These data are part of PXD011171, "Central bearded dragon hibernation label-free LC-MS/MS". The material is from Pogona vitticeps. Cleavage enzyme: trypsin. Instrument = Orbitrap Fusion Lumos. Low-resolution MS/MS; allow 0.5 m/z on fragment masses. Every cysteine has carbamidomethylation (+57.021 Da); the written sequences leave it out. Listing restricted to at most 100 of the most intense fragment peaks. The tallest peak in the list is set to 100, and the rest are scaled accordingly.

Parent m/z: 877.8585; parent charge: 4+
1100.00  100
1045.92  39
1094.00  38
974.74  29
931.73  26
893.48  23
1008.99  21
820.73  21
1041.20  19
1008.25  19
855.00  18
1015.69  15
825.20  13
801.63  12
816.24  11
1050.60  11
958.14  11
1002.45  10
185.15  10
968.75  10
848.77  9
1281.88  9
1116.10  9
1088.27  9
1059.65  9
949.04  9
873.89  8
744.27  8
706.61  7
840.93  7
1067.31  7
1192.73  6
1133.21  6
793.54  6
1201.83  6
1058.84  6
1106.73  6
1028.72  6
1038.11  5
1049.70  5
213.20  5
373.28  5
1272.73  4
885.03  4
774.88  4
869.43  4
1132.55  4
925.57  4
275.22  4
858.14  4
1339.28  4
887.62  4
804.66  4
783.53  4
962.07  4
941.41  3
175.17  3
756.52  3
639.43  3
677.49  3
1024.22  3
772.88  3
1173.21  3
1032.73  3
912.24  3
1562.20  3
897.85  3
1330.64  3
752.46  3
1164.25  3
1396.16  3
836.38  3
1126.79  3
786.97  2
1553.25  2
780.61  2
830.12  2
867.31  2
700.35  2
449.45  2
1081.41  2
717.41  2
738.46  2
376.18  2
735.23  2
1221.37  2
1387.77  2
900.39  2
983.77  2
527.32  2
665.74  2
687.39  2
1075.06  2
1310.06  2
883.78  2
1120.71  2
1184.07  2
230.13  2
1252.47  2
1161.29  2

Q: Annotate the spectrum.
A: 175.17: y(1) | 185.15: a(2) | 213.20: b(2) | 373.28: b(3) | 717.41: b(6) | 744.27: y(18)+++ | 801.63: y(20)+++ | 855.00: y(21)+++ | 893.48: y(14)++ | 897.85: b(16)++ | 931.73: y(23)+++ | 949.04: y(15)-H2O++ | 958.14: y(15)++ | 974.74: y(24)+++ | 1008.25: y(25)+++ | 1015.69: y(16)++ | 1045.92: y(26)+++ | 1173.21: y(19)++ | 1281.88: y(21)++ | 1339.28: y(22)++

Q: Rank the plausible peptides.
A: LVCNTEDDCGDLSDEAECENERPPPCRDR 99%

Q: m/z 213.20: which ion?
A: Identity of m/z 213.20: b(2) - the first 2 residues (LV), charge 1+.

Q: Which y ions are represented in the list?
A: y1, y14, y15, y16, y18, y19, y20, y21, y22, y23, y24, y25 and y26.

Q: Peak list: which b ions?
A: b2, b3, b6 and b16.